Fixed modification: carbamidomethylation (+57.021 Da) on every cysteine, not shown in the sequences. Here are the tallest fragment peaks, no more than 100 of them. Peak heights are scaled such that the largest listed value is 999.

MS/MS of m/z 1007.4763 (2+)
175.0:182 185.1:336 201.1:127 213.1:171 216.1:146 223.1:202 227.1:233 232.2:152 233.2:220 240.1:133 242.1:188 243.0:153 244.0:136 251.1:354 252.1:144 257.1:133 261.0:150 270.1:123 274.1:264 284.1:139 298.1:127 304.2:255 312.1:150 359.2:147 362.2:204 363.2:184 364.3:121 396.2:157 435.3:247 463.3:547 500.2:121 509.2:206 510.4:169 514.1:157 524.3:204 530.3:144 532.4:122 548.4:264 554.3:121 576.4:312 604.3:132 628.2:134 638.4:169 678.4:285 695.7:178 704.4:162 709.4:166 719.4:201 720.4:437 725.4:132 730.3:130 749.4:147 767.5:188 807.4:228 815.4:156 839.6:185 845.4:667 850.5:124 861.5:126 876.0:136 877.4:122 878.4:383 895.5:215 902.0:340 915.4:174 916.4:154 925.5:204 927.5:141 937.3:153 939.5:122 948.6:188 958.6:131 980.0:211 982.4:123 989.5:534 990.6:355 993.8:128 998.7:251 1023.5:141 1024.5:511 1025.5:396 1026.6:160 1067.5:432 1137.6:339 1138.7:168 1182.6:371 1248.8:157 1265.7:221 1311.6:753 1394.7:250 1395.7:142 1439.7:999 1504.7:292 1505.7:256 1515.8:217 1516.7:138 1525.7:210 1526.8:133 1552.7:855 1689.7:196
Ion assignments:
274.1 → b2
396.2 → y3
524.3 → y4
638.4 → y5
749.4 → b6
767.5 → y6
877.4 → b7
878.4 → y7-17
895.5 → y7
998.7 → prec-18(2+)
1024.5 → y8
1025.5 → y8 isotope
1137.6 → y9
1138.7 → y9 isotope
1265.7 → y10
1394.7 → y11
1395.7 → y11 isotope
1525.7 → y12
1526.8 → y12 isotope
Ranking: {"LCSQMEQLEQENQQLK[+8.0142]": "99%"}
PTMs: a heavy SILAC label on K16
Formula: C75[13C]6H136N22[15N]2O31S2
Theoretical neutral mass: 2012.9387 Da
Error: -0.3 ppm
Bond coverage: 11 of 15
Protein: GRIP1-associated protein 1 (GRIPAP1, Q4V328)
Protein positions: 103-118
Order not shown by the fragments: L1-C2, S3-Q4, Q14-K16

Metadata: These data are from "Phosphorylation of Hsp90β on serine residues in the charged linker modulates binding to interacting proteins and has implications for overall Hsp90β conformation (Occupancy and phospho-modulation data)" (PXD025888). Origin (species): Homo sapiens. These spectra were measured on Orbitrap Fusion. Fragment masses are of low resolution, good to about 0.5 m/z.